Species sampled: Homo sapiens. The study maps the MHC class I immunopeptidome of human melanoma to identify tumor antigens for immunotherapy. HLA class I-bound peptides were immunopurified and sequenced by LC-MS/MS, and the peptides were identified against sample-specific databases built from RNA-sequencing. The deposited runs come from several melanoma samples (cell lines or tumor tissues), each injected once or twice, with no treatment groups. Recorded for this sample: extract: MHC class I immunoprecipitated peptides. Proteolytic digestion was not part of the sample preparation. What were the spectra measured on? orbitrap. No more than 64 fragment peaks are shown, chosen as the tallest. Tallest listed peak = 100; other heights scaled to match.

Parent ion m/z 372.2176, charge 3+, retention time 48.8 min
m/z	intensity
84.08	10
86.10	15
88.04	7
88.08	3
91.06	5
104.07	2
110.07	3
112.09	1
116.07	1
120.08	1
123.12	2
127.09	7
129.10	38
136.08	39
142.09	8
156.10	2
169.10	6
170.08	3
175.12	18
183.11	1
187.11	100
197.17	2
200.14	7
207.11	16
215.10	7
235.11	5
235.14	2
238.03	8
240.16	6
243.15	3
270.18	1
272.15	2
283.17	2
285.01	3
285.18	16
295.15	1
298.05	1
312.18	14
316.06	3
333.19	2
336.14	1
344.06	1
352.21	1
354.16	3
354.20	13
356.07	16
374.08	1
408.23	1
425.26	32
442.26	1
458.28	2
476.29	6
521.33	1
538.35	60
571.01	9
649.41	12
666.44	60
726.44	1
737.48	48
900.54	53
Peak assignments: y1 +R 175.12; y2 +H 312.18; y3 +L 425.26; y4 +L 538.35; y5 +K 666.44; y6 +A 737.48; y7 +Y 900.54; b2 +DV 215.10; y2-NH3 295.15; y3-NH3 408.23; y5-NH3 649.41; y7-NH3^2+ 442.26; a1 88.04; a2 187.11; int AK 200.14; int YA-CO 207.11; int YA 235.11; int YAKL 476.29; Imm-K-NH3 84.08; Imm-L/I 86.10; Imm-H 110.07; Imm-R-NH3 112.09; Imm-Y 136.08
Best match: DVYAKLLHR
Est. probability: 99%
Modified residues: none
Theoretical neutral mass: 1113.6295 Da
Error: +1.3 ppm
Bonds covered: 7 of 8
Organism: Homo sapiens
Precursor neutral mass: 1113.631 Da
Residues the ladder does not order: D1-V2